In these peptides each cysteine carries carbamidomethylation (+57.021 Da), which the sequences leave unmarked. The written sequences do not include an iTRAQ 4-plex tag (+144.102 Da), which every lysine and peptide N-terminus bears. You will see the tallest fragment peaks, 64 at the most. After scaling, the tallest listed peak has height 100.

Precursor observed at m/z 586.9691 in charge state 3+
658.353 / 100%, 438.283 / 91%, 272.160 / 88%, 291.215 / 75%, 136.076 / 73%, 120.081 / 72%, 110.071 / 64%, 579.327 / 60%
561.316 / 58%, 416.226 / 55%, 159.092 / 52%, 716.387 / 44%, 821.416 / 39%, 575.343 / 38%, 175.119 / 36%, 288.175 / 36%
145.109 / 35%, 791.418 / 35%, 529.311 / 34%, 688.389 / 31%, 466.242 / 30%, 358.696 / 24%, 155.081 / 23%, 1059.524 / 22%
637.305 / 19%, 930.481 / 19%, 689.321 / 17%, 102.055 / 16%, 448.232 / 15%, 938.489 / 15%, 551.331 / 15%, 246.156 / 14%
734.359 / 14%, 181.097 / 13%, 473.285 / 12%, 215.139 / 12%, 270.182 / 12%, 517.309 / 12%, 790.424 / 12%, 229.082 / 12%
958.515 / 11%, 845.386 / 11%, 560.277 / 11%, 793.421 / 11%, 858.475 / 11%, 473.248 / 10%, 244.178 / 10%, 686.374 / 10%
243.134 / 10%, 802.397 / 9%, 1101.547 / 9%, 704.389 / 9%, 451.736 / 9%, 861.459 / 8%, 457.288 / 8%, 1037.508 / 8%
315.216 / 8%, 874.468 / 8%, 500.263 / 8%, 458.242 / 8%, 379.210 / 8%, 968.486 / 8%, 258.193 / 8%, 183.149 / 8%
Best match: VGDLEYFSEHFK [0.99]
Mods: only the fixed ones | Error: -0.8 ppm | Bonds covered: 10 of 11 | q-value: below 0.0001 | Observed mass: 1757.885 Da | Order taken from the database: G2-D3
Peak annotations: 291.22 = y1+ | 438.28 = y2+ | 575.34 = y3+ | 288.18 = y3++ | 704.39 = y4+ | 791.42 = y5+ | 938.49 = y6+ | 1101.55 = y7+ | 244.18 = b1+ | 416.23 = b3+ | 529.31 = b4+ | 658.35 = b5+ | 821.42 = b6+ | 968.49 = b7+ | 686.37 = y4-H2O+ | 1037.51 = b8-H2O+ | 793.42 = a6+ | 215.14 = int. LE-CO | 243.13 = int. LE | 102.06 = imm. E | 110.07 = imm. H | 120.08 = imm. F | 136.08 = imm. Y | 145.11 = cleaved tag

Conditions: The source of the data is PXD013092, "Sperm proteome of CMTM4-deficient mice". Source organism: Mus musculus. Peptides were produced with trypsin as the protease. MS used: Q Exactive.